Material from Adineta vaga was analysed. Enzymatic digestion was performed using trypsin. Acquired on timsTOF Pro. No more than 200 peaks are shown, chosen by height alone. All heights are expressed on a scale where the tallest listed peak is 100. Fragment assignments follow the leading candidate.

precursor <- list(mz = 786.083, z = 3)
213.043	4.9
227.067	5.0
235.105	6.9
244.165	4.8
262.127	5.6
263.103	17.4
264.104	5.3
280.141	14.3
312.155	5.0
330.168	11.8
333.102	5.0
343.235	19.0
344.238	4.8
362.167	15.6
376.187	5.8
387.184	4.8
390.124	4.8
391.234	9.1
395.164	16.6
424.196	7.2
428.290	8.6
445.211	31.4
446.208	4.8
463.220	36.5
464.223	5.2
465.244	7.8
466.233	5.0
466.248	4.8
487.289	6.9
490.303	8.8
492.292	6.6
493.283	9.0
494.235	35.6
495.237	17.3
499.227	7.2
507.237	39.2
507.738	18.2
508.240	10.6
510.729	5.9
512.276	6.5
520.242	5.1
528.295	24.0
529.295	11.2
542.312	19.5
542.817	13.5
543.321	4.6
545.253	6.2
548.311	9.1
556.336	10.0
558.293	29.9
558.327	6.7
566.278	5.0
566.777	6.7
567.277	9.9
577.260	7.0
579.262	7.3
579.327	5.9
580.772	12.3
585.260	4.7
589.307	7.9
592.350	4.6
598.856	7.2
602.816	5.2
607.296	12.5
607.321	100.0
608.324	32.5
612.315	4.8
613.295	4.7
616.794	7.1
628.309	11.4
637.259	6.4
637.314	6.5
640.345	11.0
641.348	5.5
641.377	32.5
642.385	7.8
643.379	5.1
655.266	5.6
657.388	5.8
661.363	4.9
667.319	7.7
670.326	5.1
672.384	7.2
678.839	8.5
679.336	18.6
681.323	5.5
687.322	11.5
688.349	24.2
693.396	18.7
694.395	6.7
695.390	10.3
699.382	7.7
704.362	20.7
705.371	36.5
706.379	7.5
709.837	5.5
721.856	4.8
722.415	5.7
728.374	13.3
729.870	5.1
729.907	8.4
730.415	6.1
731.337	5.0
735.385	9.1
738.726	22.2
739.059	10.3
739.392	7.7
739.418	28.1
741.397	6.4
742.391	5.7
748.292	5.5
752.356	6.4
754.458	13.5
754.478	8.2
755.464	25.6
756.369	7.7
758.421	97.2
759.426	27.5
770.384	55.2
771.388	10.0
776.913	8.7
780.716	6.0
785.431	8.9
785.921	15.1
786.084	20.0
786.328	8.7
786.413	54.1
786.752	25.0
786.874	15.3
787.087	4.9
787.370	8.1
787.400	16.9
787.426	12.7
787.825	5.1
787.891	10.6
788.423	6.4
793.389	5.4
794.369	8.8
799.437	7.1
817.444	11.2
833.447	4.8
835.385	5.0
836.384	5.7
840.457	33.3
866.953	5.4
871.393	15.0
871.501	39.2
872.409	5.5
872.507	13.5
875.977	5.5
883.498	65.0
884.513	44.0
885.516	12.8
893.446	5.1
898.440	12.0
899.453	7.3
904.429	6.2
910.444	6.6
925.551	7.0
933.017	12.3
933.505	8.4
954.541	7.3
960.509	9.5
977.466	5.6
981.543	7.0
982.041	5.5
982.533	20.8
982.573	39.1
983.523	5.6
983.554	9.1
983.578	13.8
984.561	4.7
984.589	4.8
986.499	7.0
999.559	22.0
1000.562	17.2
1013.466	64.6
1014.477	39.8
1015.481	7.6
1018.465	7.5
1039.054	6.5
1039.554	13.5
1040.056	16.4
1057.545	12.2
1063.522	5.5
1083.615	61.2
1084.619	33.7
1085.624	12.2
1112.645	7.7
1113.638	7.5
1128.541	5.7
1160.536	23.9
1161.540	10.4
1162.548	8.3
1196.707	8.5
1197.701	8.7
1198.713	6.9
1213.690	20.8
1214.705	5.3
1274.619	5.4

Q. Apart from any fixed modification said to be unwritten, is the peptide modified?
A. No, none to report.

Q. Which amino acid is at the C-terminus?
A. Residue: lysine (K).

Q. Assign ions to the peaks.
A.
- 607.321: b6
- 883.498: y7
- 1013.466: b9
- 1083.615: y9
- 770.384: b7
- 786.413: prec+++ 13C
- 1014.477: b9 13C
- 507.237: b9++
- 982.573: y8
- 494.235: b5
- 1084.619: y9 13C
- 608.324: b6 13C
- 641.377: y5
- 786.752: prec+++ 13C2
- 528.295: y4
- 1160.536: b10
- 738.726: y18+++
- 786.084: prec+++
- 542.312: y9++
- 507.738: b9++ 13C
- 263.103: internal DF
- 495.237: b5 13C
- 395.164: b4
- 1040.056: y17++ 13C2
- 280.141: b3
- 983.578: y8 13C
- 542.817: y9++ 13C
- 1039.554: y17++ 13C
- 754.458: y6
- 728.374: b13-H2O++
- 580.772: b10++
- 1085.624: y9 13C2
- 898.440: b8
- 330.168: internal TVE
- 628.309: b11-H2O++
- 529.295: y4 13C
- 508.240: b9++ 13C2
- 1161.540: b10 13C
- 739.059: y18+++ 13C
- 771.388: b7 13C
- 391.234: y3
- 1197.701: y10 13C
- 678.839: b12-H2O++
- 1196.707: y10
- 729.907: y12++
- 1162.548: b10 13C2
- 589.307: b6-H2O
- 642.385: y5 13C
- 465.244: internal HDVL
- 739.392: y18+++ 13C2
- 1015.481: b9 13C2
- 598.856: y10++
- 672.384: y11++
- 981.543: y16++
- 1198.713: y10 13C2
- 1039.054: y17++
- 637.314: b11++
- 730.415: y12++ 13C
- 579.327: a6
- 376.187: internal DFL
- 742.391: a7
- 262.127: b3-H2O
- 982.041: y16++ 13C
- 793.389: b14-NH3++
- 866.953: y14-NH3++
- 264.104: internal DF 13C
- 520.242: internal LYQD
- 312.155: internal TVE-H2O
- 787.087: prec+++ 13C3
- 244.165: y2
- 984.589: y8 13C2
- 466.248: internal HDVL 13C
- 543.321: y9++ 13C2

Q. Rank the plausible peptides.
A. AAHDVLYQDFLTVEIIHFPK
Confidence: 99%